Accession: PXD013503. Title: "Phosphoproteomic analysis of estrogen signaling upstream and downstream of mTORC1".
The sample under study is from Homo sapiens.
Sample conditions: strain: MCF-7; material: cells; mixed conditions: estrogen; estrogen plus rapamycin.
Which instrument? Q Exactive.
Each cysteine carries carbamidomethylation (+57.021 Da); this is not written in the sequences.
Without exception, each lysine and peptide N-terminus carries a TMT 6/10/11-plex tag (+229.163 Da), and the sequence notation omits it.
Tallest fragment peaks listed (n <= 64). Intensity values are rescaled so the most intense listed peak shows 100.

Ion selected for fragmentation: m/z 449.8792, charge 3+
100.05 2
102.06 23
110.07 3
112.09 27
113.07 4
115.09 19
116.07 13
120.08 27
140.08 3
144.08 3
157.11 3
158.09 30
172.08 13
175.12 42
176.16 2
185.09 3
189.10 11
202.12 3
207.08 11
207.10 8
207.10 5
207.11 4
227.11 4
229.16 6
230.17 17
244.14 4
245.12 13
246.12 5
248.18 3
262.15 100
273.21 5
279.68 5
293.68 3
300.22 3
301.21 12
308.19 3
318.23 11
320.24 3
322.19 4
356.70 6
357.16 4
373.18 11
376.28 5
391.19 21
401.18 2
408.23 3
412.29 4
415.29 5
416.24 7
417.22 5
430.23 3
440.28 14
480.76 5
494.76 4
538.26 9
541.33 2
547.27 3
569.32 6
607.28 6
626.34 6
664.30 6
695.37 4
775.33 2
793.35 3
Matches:
- AREGS(ph)FESR (confidence 0.99)
PTMs: phosphorylation on S5
Formula: C50[13C]4H88N16[15N]O21P
Calculated monoisotopic mass: 1346.6183 Da
Precursor mass error: -1.9 ppm
Matched intensity: 70%
Bond coverage: 8 of 8
From protein: 1-phosphatidylinositol 4,5-bisphosphate phosphodiesterase gamma-1 (PLCG1, P19174)
Location: 1244-1252
Residues whose order the peaks leave open: none
Labelled peaks: 102.06: immonium E, 112.09: immonium R-NH3, 120.08: immonium F, 157.11: y1-H2O+, 158.09: y1-NH3+, 175.12: y1+, 229.16: b2++, 230.17: cleaved tag, 244.14: y2-H2O+, 245.12: y2-NH3+, 246.12: y2-NH3+ isotope, 262.15: y2+, 273.21: a1+, 293.68: b3++, 301.21: b1+, 322.19: b4++, 356.70: b5-H3PO4++, 373.18: y3-H2O+, 391.19: y3+, 417.22: precursor-H3PO4+++, 430.23: b6-H3PO4++, 440.28: b2-NH3+, 494.76: b7-H3PO4++, 538.26: y4+, 569.32: b3-NH3+, 607.28: y5-H3PO4+, 626.34: b4-NH3+, 664.30: y6-H3PO4+, 793.35: b5-NH3+